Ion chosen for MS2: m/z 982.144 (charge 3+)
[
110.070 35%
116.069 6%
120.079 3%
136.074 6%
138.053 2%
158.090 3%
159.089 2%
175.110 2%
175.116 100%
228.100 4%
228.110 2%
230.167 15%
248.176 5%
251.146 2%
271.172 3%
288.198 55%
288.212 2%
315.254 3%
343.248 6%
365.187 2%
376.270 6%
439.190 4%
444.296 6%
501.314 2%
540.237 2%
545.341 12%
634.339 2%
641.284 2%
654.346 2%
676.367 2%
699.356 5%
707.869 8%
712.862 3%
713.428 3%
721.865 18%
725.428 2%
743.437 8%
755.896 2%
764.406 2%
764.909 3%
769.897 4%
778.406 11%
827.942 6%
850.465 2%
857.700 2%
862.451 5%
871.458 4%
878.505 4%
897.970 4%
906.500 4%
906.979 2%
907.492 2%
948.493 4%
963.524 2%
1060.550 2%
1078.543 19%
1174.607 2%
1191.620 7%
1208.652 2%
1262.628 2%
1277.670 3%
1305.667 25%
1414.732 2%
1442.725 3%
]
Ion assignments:
- 175.116: y1
- 288.198: y2
- 439.190: y3
- 540.237: y4
- 641.284: y5
- 343.248: b1
- 444.296: b2
- 545.341: b3
- 743.437: b5
- 906.500: b6
- 963.524: b7
- 1078.543: b8
- 1191.620: b9
- 1305.667: b10
- 1442.725: b11
- 721.865: b11²⁺
- 778.406: b12²⁺
- 827.942: b13²⁺
- 871.458: b14²⁺
- 906.979: b15²⁺
- 158.090: y1-NH3
- 271.172: y2-NH3
- 725.428: b5-H2O
- 712.862: b11-H2O²⁺
- 769.897: b12-NH3²⁺
- 862.451: b14-H2O²⁺
- 897.970: b15-H2O²⁺
- 948.493: b16-H2O²⁺
- 315.254: a1
- 878.505: a6
- 1277.670: a10
- 1414.732: a11
- 251.146: HL internal
- 365.187: LNH internal
- 110.070: Imm-H
- 136.074: Imm-Y
- 230.167: whole tag
Best match: (+229.16)-LTTPTYGDLNHLVSATM(+15.99)SGVTTC(+47.98)LR
Assignment confidence: 90%
PTMs: a TMT 6/10/11-plex tag on the N-terminus, oxidation on M17 and trioxidation on C23 | Explained intensity: 84% | Precursor neutral mass: 2943.410 Da | Order not fixed by the main ion series: P4-T5, T16-V20

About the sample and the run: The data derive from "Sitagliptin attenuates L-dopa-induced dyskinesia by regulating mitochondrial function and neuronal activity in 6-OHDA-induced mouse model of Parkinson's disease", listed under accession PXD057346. Sample origin: Mus musculus. The study tests whether sitagliptin, an antidiabetic drug, reduces L-dopa-induced dyskinesia in a mouse model of Parkinson's disease made by unilateral 6-OHDA lesion. Lesioned mice received L-dopa with vehicle or with sitagliptin for 11 days, and striatal proteomes were compared by TMT 11-plex labelling with high-pH fractionation. Experimental condition: run type: fraction series; material: striatum; mixed conditions: vehicle + L-dopa and sitagliptin + L-dopa; fraction: fraction 11. The protein sample was treated with trypsin for digestion. Acquired on Orbitrap Exploris 240 with HCD.